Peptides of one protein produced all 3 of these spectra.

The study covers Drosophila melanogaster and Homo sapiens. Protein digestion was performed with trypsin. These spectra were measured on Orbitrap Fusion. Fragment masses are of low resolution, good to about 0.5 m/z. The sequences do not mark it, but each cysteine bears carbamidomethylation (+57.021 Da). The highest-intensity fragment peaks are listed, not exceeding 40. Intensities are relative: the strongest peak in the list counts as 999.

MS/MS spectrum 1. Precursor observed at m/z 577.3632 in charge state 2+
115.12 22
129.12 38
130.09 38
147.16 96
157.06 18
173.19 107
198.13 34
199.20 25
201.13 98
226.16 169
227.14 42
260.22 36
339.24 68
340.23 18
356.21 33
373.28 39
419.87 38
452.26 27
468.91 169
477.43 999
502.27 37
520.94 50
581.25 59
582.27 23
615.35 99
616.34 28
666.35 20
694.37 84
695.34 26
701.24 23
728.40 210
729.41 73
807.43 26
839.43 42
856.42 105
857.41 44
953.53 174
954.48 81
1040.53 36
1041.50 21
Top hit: ISPQILELIK
Certainty: 99%
Ion assignments: y1 147.16; y2 260.22; y3 373.28; y4 502.27; y5 615.35; y6 728.40; y7 856.42; y8 953.53; y8²⁺ 477.43; y9 1040.53; y9²⁺ 520.94; b2 201.13; y1-H2O 129.12; y1-NH3 130.09; y3-NH3 356.21; y7-NH3 839.43; a2 173.19; y5 13C 616.34; y6 13C 729.41; y7 13C 857.41; y8 13C 954.48; y9 13C 1041.50

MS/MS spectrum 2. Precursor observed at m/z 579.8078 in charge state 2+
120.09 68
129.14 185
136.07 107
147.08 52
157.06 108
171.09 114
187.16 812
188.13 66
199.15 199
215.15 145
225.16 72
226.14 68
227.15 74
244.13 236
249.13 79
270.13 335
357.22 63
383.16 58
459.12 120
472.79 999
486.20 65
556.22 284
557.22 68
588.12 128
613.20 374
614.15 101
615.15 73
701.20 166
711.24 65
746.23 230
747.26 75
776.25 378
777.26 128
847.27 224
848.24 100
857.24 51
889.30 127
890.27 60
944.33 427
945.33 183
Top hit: TIPTMEELPK
Certainty: 99%
Ion assignments: y1 147.08; y2 244.13; y3 357.22; y4 486.20; y6 746.23; y7 847.27; y8 944.33; y8²⁺ 472.79; b2 215.15; y2-NH3 227.15; a2 187.16; y6 13C 747.26; y7 13C 848.24; y8 13C 945.33

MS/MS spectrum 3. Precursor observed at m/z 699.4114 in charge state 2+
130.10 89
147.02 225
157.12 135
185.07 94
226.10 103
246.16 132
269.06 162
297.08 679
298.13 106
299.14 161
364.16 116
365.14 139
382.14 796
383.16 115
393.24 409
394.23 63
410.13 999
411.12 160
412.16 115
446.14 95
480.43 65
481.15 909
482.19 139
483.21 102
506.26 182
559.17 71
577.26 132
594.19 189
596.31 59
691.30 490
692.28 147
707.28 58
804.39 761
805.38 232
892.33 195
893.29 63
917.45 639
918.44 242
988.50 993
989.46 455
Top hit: (-17.03)-QNAIALLNALFVK
Certainty: 99%
Ion assignments: y1 147.02; y2 246.16; y3 393.24; y4 506.26; y5 577.26; y6 691.30; y7 804.39; y8 917.45; y9 988.50; b2 226.10; b3 297.08; b4 410.13; b5 481.15; b6 594.19; b7 707.28; b9 892.33; y5-H2O 559.17; a3 269.06; a4 382.14; y3 13C 394.23; b4 13C 411.12; b5 13C 482.19; y6 13C 692.28; y7 13C 805.38; b9 13C 893.29; y8 13C 918.44; y9 13C 989.46

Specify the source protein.
RE62284p (Ced-12, Q8MS15, Drosophila melanogaster).

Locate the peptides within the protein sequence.
QNAIALLNALFVK (238-250), ISPQILELIK (540-549), TIPTMEELPK (596-605).

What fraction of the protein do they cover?
The coverage comes to 33 of 724 residues, or 5%.